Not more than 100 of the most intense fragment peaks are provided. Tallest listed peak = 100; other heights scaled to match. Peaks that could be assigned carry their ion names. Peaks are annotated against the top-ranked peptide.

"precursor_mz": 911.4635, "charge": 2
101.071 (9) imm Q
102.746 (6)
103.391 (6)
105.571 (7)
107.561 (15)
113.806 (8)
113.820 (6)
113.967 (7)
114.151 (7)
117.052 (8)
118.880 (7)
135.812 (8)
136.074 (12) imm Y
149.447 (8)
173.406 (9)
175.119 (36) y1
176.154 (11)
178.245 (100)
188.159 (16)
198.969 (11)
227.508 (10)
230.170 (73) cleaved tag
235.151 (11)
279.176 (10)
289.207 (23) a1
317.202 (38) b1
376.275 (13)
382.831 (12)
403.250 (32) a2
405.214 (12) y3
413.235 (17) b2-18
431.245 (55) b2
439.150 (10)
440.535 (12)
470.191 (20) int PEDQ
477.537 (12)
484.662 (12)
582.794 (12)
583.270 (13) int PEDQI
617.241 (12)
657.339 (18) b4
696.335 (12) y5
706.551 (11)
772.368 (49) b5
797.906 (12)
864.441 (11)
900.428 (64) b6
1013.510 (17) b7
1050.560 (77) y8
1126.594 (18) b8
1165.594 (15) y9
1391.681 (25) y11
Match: [+229.1629]-SNPEDQILYQTER (confidence 99%)
Modified residues: a TMT 6/10/11-plex tag on the N-terminus
Chemical formula: C75[13C]4H125N20[15N]O28
Calculated mass: 1820.9107 Da
Matched intensity: 61%
Bond coverage: 9 of 12
Source protein: Malectin (MLEC, Q14165)
Organism: Homo sapiens
Measured neutral mass: 1820.912 Da
Residues whose order the peaks leave open: P3-E4, Y9-Q10, T11-E12

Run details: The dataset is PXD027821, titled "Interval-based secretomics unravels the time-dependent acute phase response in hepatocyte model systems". The sample was taken from Homo sapiens. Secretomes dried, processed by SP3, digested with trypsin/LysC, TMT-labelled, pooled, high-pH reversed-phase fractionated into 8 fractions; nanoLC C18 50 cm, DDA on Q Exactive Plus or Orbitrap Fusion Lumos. The sample: material: secretome (cell culture supernatant). The proteins underwent trypsin digestion.